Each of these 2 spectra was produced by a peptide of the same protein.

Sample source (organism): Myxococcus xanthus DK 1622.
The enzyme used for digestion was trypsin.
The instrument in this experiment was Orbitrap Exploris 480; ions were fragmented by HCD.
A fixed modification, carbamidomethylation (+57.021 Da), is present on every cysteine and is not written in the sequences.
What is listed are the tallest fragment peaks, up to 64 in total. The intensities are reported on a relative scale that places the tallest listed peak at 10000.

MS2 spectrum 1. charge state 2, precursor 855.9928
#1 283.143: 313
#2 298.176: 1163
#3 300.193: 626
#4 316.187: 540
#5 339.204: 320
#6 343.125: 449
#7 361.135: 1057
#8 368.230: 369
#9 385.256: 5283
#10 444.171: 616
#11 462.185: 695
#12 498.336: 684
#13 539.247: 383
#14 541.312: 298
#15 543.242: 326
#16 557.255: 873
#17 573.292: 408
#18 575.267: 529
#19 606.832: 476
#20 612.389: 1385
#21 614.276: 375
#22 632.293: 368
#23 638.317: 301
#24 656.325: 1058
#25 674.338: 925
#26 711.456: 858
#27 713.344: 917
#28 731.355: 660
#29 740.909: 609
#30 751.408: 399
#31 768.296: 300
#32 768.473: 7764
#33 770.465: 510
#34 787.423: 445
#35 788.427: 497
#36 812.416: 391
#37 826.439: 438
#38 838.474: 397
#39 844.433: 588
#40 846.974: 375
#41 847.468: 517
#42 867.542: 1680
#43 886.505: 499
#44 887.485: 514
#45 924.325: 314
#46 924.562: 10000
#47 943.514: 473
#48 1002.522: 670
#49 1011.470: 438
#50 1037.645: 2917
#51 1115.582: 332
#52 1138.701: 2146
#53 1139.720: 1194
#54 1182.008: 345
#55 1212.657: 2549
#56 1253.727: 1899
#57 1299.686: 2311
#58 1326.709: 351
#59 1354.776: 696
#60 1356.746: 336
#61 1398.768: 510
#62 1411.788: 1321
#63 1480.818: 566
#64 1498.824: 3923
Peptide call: VISGTDTLGVGVNIPIR (confident)
Identified fragments:
- b3+, 300.193
- b4-H2O+, 339.204
- int. SGTD, 361.135
- y3-NH3+, 368.230
- y3+, 385.256
- y4+, 498.336
- b6+, 573.292
- y5+, 612.389
- b7-H2O+, 656.325
- b7+, 674.338
- y6+, 711.456
- y15-H2O++, 740.909
- y7+, 768.473
- b8+, 787.423
- b9-H2O+, 826.439
- b9+, 844.433
- precursor-H2O++, 846.974
- precursor-NH3++, 847.468
- y8+, 867.542
- y9+, 924.562
- b10+, 943.514
- y10+, 1037.645
- y11+, 1138.701
- y12+, 1253.727
- b14+, 1326.709
- y13+, 1354.776
- y14+, 1411.788
- y15-H2O+, 1480.818
- y15+, 1498.824

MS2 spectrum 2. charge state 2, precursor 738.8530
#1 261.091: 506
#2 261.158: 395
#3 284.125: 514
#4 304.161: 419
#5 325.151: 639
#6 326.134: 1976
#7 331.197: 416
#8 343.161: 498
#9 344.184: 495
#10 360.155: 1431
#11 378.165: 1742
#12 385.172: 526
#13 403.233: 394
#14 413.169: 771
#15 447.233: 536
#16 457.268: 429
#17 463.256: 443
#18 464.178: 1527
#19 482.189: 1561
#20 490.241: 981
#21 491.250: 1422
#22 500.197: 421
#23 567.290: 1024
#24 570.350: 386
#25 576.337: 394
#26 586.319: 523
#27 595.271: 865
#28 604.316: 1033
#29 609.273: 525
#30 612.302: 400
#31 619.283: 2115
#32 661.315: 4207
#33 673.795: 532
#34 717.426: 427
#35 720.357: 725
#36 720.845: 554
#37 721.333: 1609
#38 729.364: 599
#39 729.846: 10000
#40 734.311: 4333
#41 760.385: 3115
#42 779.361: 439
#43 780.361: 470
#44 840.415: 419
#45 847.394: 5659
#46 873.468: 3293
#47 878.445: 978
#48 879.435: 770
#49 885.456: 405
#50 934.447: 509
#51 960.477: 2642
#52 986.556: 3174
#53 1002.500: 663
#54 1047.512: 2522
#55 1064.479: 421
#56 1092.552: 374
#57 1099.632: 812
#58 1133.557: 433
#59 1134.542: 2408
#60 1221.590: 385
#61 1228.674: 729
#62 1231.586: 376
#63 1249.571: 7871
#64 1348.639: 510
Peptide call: QVDSSLLDEWER (confident)
Identified fragments:
- y2+, 304.161
- b3-H2O+, 325.151
- b3-NH3+, 326.134
- b3+, 343.161
- b4-NH3+, 413.169
- y3+, 490.241
- b5-NH3+, 500.197
- b6-H2O+, 612.302
- y4+, 619.283
- precursor-H2O++, 729.846
- y5+, 734.311
- b8-H2O+, 840.415
- y6+, 847.394
- y7+, 960.477
- y8+, 1047.512
- y9+, 1134.542
- y10+, 1249.571
- y11+, 1348.639

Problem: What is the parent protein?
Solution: DEAD/DEAH box helicase (MXAN_4573, Q1D3N2).

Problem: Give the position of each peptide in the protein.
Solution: VISGTDTLGVGVNIPIR (323-339), QVDSSLLDEWER (694-705).

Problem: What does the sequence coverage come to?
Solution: 3% coverage, from 29 of 849 residues.